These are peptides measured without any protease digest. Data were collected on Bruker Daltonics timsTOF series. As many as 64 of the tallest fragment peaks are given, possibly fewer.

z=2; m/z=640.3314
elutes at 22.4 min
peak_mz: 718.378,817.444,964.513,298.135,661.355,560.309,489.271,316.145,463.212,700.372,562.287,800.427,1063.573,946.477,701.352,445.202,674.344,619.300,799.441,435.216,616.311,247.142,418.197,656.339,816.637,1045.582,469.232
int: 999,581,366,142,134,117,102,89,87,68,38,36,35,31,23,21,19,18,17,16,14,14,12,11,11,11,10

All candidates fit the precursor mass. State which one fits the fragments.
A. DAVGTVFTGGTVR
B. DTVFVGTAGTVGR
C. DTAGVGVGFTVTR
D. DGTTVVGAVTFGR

Option B.

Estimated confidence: 0.99
Peak assignments:
* 247.142 = internal VF
* 298.135 = b3-H2O
* 316.145 = b3
* 435.216 = a4
* 445.202 = b4-H2O
* 463.212 = b4
* 489.271 = y5
* 560.309 = y6
* 562.287 = b5
* 619.300 = b6
* 661.355 = y7
* 700.372 = y8-H2O
* 701.352 = y8-NH3
* 718.378 = y8
* 799.441 = y9-H2O
* 800.427 = y9-NH3
* 817.444 = y9
* 964.513 = y10
* 1045.582 = y11-H2O
* 1063.573 = y11